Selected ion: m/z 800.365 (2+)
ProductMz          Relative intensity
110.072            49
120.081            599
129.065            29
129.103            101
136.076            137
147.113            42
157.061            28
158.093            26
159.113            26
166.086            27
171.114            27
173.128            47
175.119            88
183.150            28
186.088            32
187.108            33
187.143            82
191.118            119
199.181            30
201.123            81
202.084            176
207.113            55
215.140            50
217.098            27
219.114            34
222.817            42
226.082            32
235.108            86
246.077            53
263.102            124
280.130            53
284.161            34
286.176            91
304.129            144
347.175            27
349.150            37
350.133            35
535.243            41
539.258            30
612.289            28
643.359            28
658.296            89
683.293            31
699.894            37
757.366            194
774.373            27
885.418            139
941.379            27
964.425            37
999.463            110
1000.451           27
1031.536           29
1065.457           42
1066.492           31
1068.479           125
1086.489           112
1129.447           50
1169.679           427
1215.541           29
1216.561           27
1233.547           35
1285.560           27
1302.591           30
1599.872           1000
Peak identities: imm H 110.072, imm F 120.081, y1 166.086, a2 191.118, b2 219.114, y2-NH3 263.102, y2 280.130, b3 347.175, y3-H2O 349.150, y3-NH3 350.133, b10-NH3 2+ 535.243, b6 658.296, b7 757.366, b8 885.418, b9 999.463, b10-H2O 1068.479, b10 1086.489, b11-H2O 1215.541, b11-NH3 1216.561, b11 1233.547, b12-H2O 1302.591
Sequence: FAQSSHVQNSFSNF
Assignment confidence: almost certain, 99%
Next best: none
Formula: C71H98N20O23; Backbone bonds with an ion: 10 of 13; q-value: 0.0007; Protein: Nucleoporin POM33 (SMACR_00774, A0A8S8ZVA8); Protein's organism: Sordaria macrospora; Measured neutral mass: 1598.715 Da; Peptide ends: one end was not made by the enzyme; Order taken from the database: F1-A2, S4-H6

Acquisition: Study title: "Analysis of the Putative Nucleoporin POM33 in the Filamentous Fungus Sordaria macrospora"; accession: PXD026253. Material from Sordaria macrospora was analysed. The digesting enzyme was trypsin. Source instrument: Q Exactive HF. Processing: isotope clusters collapsed and converted to charge 1; other peaks left as measured.